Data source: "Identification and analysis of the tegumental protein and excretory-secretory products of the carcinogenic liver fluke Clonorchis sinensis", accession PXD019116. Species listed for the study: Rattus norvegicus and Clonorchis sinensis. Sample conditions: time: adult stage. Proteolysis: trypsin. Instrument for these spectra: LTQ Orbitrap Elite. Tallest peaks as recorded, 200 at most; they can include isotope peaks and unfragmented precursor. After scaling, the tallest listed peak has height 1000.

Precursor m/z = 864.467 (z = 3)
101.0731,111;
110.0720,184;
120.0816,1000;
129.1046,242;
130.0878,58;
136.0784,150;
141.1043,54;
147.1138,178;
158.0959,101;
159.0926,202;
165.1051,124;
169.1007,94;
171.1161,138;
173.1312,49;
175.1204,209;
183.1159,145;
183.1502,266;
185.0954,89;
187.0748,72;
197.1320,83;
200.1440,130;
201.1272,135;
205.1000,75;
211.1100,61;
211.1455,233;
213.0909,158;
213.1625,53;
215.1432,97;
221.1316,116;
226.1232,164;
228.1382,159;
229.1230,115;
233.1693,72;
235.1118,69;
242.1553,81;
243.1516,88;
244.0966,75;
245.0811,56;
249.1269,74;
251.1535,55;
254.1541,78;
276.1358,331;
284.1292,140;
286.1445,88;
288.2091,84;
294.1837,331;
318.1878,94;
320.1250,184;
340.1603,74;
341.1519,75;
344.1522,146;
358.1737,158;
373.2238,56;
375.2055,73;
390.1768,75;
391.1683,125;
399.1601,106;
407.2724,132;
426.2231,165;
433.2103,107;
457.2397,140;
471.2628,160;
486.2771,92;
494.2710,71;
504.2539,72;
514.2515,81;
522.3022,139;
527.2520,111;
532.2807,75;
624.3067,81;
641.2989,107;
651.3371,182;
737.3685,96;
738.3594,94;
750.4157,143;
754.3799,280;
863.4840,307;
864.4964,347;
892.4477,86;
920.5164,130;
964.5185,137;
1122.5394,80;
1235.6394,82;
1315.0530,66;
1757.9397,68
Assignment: INKDPDAPIFQVADFGLVEDLFK
How sure: 99%
Mods: none | Formula: C121H183N27O36 | Calculated mass: 2590.3319 Da | Explained intensity: 44% | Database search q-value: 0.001 | Measured neutral mass: 2590.379 Da | Specificity: one end was not made by the enzyme
Assigned peaks: immonium F at 120.0816; y2 at 294.1837; b7 at 754.3799; y1-H2O at 129.1046; internal-DFG at 320.1250; y5 at 651.3371; y1 at 147.1138; b8²⁺ at 426.2231; b4 at 471.2628; b2 at 228.1382; internal-NKD at 358.1737; internal-VED at 344.1522; y6 at 750.4157; internal-PDA at 284.1292; y4 at 522.3022; b9 at 964.5185; y3 at 407.2724; a2 at 200.1440; y8 at 920.5164; internal-ADFG at 391.1683; immonium Q at 101.0731; internal-VADF at 433.2103; b7-NH3 at 737.3685; internal-PIFQ at 486.2771; internal-VAD at 286.1445; y11-H2O at 1235.6394; internal-FQV at 375.2055; b2-NH3 at 211.1100; y1-NH3 at 130.0878